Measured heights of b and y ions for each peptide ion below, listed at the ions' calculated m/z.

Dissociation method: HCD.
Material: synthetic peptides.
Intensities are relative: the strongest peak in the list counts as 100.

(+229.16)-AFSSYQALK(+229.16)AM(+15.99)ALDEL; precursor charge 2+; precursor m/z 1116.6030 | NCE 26
301.207 10 b1
448.276 8 b2
535.308 5 b3
622.340 5 b4
707.328 4 y6
727.924 22 b9++
763.443 10 b10++
778.365 6 y7
785.403 7 b5
836.960 20 b11++
872.479 23 b12++
913.462 9 b6
929.021 42 b13++
984.499 10 b7
986.534 100 b14++
1051.056 60 b15++
1097.583 14 b8
1135.623 8 y8
1248.707 5 y9
1319.744 6 y10
1447.803 4 y11
1454.841 6 b9
1525.878 4 b10

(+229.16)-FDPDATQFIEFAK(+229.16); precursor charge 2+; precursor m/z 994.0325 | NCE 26
376.276 13 y1
377.239 10 b1
447.313 9 y2
492.266 100 b2
594.381 13 y3
704.345 26 b4
723.424 10 y4
748.403 2 y11++
775.382 4 b5
805.917 1 y12++
836.508 5 y5
876.430 3 b6
983.576 6 y6
1004.489 4 b7
1111.635 4 y7
1151.557 5 b8
1212.683 3 y8
1264.641 4 b9
1283.720 16 y9
1393.684 6 b10
1495.799 41 y11
1540.752 3 b11
1610.826 4 y12
1611.789 6 b12

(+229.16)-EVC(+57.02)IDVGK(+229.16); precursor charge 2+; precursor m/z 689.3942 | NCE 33
359.213 89 b1
376.276 21 y1
433.297 55 y2
458.281 47 b2
532.366 100 y3
618.312 35 b3
647.393 42 y4
731.396 17 b4
760.477 18 y5
846.423 65 b5
920.507 26 y6
945.491 15 b6
1002.513 5 b7
1019.576 21 y7

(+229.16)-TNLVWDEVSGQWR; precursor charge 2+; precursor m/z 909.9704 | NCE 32
175.119 38 y1
331.218 38 b1
445.261 50 b2
558.345 88 b3
633.310 12 y5
657.413 100 b4
732.379 25 y6
843.493 25 b5
861.421 100 y7
958.520 75 b6
976.448 25 y8
1087.562 38 b7
1162.528 62 y9
1186.631 12 b8
1261.596 38 y10
1374.680 12 y11
1458.743 12 b11
1488.723 25 y12

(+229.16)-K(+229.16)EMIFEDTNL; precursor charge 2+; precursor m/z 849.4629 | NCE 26
246.145 5 y2
347.193 3 y3
462.219 1 y4
554.335 13 b5++
587.428 4 b1
618.857 27 b6++
676.370 100 b7++
716.471 4 b2
726.894 43 b8++
738.330 2 y6
783.916 83 b9++
847.511 5 b3
960.595 10 b4
1107.664 4 b5
1236.706 5 b6
1351.733 6 b7
1452.781 2 b8

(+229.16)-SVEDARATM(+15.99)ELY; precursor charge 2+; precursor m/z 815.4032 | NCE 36
182.081 5 y1
295.165 6 y2
317.202 17 b1
416.271 11 b2
444.243 9 b6++
479.761 2 b7++
530.285 4 b8++
545.313 17 b3
660.340 100 b4
668.324 6 b10++
724.866 3 b11++
731.377 17 b5
887.478 1 b6
970.466 9 y8
1059.563 1 b8
1085.493 1 y9
1214.536 1 y10

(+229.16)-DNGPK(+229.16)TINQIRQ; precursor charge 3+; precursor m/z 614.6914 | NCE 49
147.076 20 y1
303.178 10 y2
345.197 100 b1
416.262 9 y3
459.240 23 b2
485.790 28 b5++
516.262 35 b3
536.314 16 b6++
544.320 22 y4
592.856 4 b7++
613.314 6 b4
649.877 9 b8++
658.363 5 y5
771.447 5 y6
872.495 4 y7

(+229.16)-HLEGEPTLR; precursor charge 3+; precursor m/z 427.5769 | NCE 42
175.119 27 y1
184.118 10 b1++
240.660 2 b2++
243.655 6 y4++
288.203 7 y2
305.182 4 b3++
333.692 5 b4++
367.229 100 b1
389.251 18 y3
480.313 14 b2
486.303 36 y4
609.356 6 b3
666.377 5 b4
672.367 8 y6
801.410 2 y7

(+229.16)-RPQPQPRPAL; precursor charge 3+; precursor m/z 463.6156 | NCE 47
132.102 9 y1
193.639 13 b1++
203.139 7 y2
242.166 8 b2++
277.176 3 y5++
300.192 40 y3
306.195 53 b3++
354.721 27 b4++
386.271 15 b1
418.751 100 b5++
456.293 9 y4
467.277 31 b6++
483.324 67 b2
553.346 72 y5
611.383 9 b3
681.404 9 y6
778.457 38 y7
836.494 9 b5
933.547 4 b6
1003.568 13 y9

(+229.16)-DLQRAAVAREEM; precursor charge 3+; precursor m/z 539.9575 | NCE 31
150.058 33 y1
279.101 3 y2
345.197 72 b1
367.679 3 y6++
371.724 69 b4++
407.243 10 b5++
442.761 10 b6++
458.281 24 b2
492.295 27 b7++
516.766 6 y9++
527.814 28 b8++
564.245 3 y4
580.796 4 y10++
586.340 18 b3
635.282 29 y5
637.338 100 y11++
734.350 22 y6
805.387 20 y7
876.424 32 y8

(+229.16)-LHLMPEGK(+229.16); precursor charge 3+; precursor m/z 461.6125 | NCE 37
240.660 18 b2++
297.202 8 b3++
330.200 18 y4++
343.254 21 b1
376.276 4 y1
433.297 43 y2
480.313 100 b2
562.340 35 y3
593.397 31 b3
659.393 48 y4
724.438 6 b4
790.433 2 y5

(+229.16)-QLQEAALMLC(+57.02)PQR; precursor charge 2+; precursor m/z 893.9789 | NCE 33
175.119 36 y1
358.229 100 b1
400.230 32 y3
471.313 46 b2
560.261 17 y4
599.371 33 b3
673.345 10 y5
799.451 24 b5
804.385 15 y6
870.488 37 b6
917.470 15 y7
983.572 37 b7
988.507 19 y8
1059.544 29 y9
1114.613 19 b8
1188.586 24 y10
1227.697 14 b9
1316.645 25 y11
1387.728 8 b10
1429.729 27 y12
1612.839 5 b12

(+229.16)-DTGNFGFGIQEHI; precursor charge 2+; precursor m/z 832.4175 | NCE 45
269.161 79 y2
345.197 52 b1
398.203 4 y3
446.245 22 b2
503.266 23 b3
526.262 1 y4
617.309 100 b4
764.378 34 b5
821.399 89 b6
968.468 33 b7
1025.489 61 b8
1138.573 8 b9
1266.632 2 b10